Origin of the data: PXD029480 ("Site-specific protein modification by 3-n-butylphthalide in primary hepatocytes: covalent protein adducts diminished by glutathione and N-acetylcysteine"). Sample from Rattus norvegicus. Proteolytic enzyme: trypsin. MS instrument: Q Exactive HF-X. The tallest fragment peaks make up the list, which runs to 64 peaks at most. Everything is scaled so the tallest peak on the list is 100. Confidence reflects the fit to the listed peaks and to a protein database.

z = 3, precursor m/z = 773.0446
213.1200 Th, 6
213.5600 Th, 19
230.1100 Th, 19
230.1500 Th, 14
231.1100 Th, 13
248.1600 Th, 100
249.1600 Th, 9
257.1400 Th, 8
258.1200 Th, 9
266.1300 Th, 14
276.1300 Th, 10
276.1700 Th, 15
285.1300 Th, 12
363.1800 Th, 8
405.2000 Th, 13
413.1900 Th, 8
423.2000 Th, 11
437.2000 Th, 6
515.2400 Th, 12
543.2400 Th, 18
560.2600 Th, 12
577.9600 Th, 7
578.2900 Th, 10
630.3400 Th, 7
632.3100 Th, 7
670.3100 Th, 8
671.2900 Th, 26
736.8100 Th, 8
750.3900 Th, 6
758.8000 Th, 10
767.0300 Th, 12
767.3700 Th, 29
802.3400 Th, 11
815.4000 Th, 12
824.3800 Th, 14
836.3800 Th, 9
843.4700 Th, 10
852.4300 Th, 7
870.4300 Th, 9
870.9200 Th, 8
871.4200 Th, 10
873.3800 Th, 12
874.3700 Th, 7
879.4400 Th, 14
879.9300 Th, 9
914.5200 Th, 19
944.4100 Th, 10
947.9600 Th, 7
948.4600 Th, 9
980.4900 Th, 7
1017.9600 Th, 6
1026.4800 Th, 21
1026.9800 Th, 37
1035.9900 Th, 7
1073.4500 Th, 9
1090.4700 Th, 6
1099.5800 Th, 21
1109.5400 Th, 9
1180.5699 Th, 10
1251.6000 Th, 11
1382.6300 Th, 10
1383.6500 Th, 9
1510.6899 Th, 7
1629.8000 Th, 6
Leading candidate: QFFHQMAAEQGQAGRPAVDTK, secure
Mass error: +2.2 ppm
Species: Rattus norvegicus
Order not fixed by the main ion series: Q1-F2, M6-E9, G11-Q12, G14-R15, P16-D19, T20-K21
Annotation:
213.1200 Th, 6 n/a
213.5600 Th, 19 n/a
230.1100 Th, 19 n/a
230.1500 Th, 14 y2-H2O
231.1100 Th, 13 n/a
248.1600 Th, 100 y2
249.1600 Th, 9 n/a
257.1400 Th, 8 n/a
258.1200 Th, 9 b2-H2O
266.1300 Th, 14 n/a
276.1300 Th, 10 b2
276.1700 Th, 15 n/a
285.1300 Th, 12 n/a
363.1800 Th, 8 n/a
405.2000 Th, 13 n/a
413.1900 Th, 8 FHQ internal
423.2000 Th, 11 b3
437.2000 Th, 6 n/a
515.2400 Th, 12 n/a
543.2400 Th, 18 b4-NH3
560.2600 Th, 12 b4
577.9600 Th, 7 n/a
578.2900 Th, 10 n/a
630.3400 Th, 7 y6
632.3100 Th, 7 y18+++
670.3100 Th, 8 b5-H2O
671.2900 Th, 26 b5-NH3
736.8100 Th, 8 n/a
750.3900 Th, 6 n/a
758.8000 Th, 10 n/a
767.0300 Th, 12 prec-H2O+++
767.3700 Th, 29 prec-NH3+++
802.3400 Th, 11 b6-NH3
815.4000 Th, 12 y16++
824.3800 Th, 14 n/a
836.3800 Th, 9 n/a
843.4700 Th, 10 y8
852.4300 Th, 7 n/a
870.4300 Th, 9 y17-H2O++
870.9200 Th, 8 y17-NH3++
871.4200 Th, 10 y17-NH3++ isotope
873.3800 Th, 12 b7-NH3
874.3700 Th, 7 n/a
879.4400 Th, 14 y17++
879.9300 Th, 9 n/a
914.5200 Th, 19 y9
944.4100 Th, 10 b8-NH3
947.9600 Th, 7 y18++
948.4600 Th, 9 y18++ isotope
980.4900 Th, 7 n/a
1017.9600 Th, 6 n/a
1026.4800 Th, 21 b19-H2O++
1026.9800 Th, 37 b19-NH3++
1035.9900 Th, 7 n/a
1073.4500 Th, 9 b9-NH3
1090.4700 Th, 6 b9
1099.5800 Th, 21 y11
1109.5400 Th, 9 n/a
1180.5699 Th, 10 n/a
1251.6000 Th, 11 n/a
1382.6300 Th, 10 n/a
1383.6500 Th, 9 n/a
1510.6899 Th, 7 n/a
1629.8000 Th, 6 y16